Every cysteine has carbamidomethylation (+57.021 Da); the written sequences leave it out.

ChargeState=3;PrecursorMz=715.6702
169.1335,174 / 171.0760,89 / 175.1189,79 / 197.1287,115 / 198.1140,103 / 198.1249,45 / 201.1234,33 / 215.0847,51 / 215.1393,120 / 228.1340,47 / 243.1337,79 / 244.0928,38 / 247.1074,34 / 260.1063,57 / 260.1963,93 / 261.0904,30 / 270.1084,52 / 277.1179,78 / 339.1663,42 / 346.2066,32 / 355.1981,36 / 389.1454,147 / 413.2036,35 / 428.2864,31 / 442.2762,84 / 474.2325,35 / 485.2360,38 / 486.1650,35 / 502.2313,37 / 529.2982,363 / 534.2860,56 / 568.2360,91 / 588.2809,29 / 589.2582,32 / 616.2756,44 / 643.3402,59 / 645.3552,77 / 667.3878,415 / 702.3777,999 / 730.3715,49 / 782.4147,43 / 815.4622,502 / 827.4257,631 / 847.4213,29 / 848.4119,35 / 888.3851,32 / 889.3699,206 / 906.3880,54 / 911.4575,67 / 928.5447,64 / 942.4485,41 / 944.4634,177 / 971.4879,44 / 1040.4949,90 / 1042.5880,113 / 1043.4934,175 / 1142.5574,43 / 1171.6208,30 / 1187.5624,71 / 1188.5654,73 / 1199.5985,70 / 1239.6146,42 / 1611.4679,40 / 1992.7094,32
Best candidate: QYNLSGNEPVTDPSNPGDIK
Est. probability: 0.90
Alternative assignments: none close
Modifications: none
Chemical formula: C91H141N25O35
Monoisotopic mass: 2144.0022 Da
Error: -6.3 ppm
Intensity explained: 33%
Bond coverage: 9 of 19
From protein: Putative bcl2-associated athanogene (A0A3Q0KBW1)
Position in protein: 65-84
Protein's organism: Schistosoma mansoni
Measured neutral mass: 2143.989 Da
Residues the ladder does not order: Q1-E8, P16-D18, I19-K20
Ion assignments: 260.1963 = y2 | 529.2982 = y5 | 643.3402 = y6 | 730.3715 = y7 | 827.4257 = y8 | 942.4485 = y9 | 1043.4934 = y10 | 1142.5574 = y11 | 1239.6146 = y12 | 906.3880 = b8 | 389.1454 = b3-NH3 | 502.2313 = b4-NH3 | 588.2809 = b5-H2O | 589.2582 = b5-NH3 | 888.3851 = b8-H2O | 889.3699 = b8-NH3 | 270.1084 = int PGD | 413.2036 = int PVTD | 568.2360 = int PSNPGD

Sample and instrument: The sample under study is from Schistosoma mansoni. The study maps the proteins of the esophagus and gut of adult Schistosoma mansoni to find vaccine candidates targeted by protective immunity. Dissected esophageal fragments and male heads were compared by shotgun proteomics with the posterior third of the male body, used as a reference proteome for relative quantification. Recorded for this sample: material: esophageal fragment; time: adult, 45 days after mouse infection. Digestion enzyme: trypsin.